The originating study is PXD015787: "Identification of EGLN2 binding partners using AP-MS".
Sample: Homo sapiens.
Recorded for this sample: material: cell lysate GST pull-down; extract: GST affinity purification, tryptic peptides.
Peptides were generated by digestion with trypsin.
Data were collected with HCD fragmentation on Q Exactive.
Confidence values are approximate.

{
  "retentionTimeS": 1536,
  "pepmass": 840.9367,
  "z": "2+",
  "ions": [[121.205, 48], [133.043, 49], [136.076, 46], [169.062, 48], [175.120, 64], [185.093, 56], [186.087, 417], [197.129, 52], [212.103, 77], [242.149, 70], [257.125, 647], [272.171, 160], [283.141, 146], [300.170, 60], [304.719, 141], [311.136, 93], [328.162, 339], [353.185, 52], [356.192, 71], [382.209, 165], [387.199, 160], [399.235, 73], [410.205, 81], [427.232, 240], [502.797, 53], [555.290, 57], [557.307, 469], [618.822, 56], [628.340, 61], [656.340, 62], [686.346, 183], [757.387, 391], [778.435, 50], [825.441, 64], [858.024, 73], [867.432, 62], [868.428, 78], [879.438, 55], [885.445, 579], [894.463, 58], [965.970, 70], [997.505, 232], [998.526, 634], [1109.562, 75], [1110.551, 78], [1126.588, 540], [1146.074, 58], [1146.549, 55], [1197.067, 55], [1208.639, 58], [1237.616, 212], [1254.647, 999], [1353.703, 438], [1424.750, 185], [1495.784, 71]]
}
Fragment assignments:
- y1, 175.120
- y2, 272.171
- y3, 387.199
- y5, 557.307
- y6, 686.346
- y7, 757.387
- y8, 885.445
- y9, 998.526
- y10, 1126.588
- y11, 1254.647
- y12, 1353.703
- y13, 1424.750
- y14, 1495.784
- b2, 186.087
- b3, 257.125
- b4, 328.162
- b5, 427.232
- b6, 555.290
- y8-H2O, 867.432
- y8-NH3, 868.428
- y10-NH3, 1109.562
- y11-NH3, 1237.616
- y11-H2O(2+), 618.822
- b2-NH3, 169.062
- b4-NH3, 311.136
- b5-NH3, 410.205
- a4, 300.170
- a5, 399.235
- internal-QL, 242.149
- internal-VQQ, 356.192
Hits:
* GQAAVQQLQAEGLS[Formyl]PR - 85%
Modified residues: formylation on S14
Monoisotopic mass: 1679.8591 Da
Mass error: -0.1 ppm
Explained intensity: 80%
Backbone bonds with an ion: 13 of 15
Observed mass: 1679.859 Da